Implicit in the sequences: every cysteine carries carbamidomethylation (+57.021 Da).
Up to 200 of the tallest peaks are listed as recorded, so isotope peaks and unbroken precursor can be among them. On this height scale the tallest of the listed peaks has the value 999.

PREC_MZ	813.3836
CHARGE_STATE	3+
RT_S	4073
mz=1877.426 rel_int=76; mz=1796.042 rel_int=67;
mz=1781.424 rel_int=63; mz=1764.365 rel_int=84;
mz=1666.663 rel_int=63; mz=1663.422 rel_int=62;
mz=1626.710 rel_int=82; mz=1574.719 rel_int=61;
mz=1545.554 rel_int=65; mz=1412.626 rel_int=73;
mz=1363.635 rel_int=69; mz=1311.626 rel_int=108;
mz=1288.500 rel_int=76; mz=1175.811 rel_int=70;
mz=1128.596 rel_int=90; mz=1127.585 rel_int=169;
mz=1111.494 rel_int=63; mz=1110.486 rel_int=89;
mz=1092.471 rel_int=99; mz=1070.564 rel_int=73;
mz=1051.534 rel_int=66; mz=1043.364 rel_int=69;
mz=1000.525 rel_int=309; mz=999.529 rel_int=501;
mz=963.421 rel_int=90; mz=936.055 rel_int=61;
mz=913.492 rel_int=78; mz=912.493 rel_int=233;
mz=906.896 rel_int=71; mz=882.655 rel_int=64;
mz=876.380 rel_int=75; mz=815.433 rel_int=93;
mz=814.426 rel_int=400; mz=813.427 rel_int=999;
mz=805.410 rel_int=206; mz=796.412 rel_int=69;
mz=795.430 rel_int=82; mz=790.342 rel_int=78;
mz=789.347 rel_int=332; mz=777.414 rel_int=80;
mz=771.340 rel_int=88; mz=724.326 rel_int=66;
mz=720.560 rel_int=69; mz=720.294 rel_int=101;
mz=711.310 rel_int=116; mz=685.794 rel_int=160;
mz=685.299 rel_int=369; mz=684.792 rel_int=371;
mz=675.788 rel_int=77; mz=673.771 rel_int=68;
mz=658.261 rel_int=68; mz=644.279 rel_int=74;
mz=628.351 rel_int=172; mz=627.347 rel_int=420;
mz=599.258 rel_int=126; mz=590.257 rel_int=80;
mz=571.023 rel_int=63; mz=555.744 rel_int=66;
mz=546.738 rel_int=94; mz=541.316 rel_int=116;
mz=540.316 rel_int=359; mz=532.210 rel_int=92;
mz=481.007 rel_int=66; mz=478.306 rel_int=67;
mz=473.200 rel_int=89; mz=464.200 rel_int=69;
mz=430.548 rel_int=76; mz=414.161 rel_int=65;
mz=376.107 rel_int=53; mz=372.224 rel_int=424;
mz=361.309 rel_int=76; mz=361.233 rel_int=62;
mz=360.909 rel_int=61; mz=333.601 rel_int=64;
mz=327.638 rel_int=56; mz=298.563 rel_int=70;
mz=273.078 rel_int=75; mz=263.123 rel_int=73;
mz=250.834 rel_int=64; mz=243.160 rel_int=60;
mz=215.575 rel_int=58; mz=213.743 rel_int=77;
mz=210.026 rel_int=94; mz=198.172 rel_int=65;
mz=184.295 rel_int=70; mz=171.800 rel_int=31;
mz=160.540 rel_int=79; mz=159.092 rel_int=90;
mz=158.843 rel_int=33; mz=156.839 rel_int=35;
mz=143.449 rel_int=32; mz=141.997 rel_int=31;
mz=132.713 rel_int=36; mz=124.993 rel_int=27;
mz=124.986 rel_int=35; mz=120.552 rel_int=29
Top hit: TPM[Oxidation]GETGVSSFSNGASVWSPAPQK
Probability: 0.98
Modified residues: oxidation on M3; Chemical formula: C105H160N28O37S; Mass error: +2.9 ppm; Explained intensity: 36%; Bond coverage: 12 of 23; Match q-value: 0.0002; Species: Dehalococcoides mccartyi
Assignments: 372.224 y3, 540.316 y5, 627.347 y6, 912.493 y8, 999.529 y9, 1070.564 y10, 1127.585 y11, 532.210 b5, 789.347 b8, 876.380 b9, 963.421 b10, 1110.486 b11, 1311.626 y13-NH3, 771.340 b8-H2O, 1092.471 b11-H2O, 159.092 Imm-W, 541.316 y5 isotope, 628.351 y6 isotope, 913.492 y8 isotope, 1000.525 y9 isotope, 1111.494 b11 isotope, 1128.596 y11 isotope

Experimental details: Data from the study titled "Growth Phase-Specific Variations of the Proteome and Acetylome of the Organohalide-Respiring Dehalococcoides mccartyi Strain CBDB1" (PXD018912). Taxon: Dehalococcoides mccartyi CBDB1. Digestion enzyme: trypsin.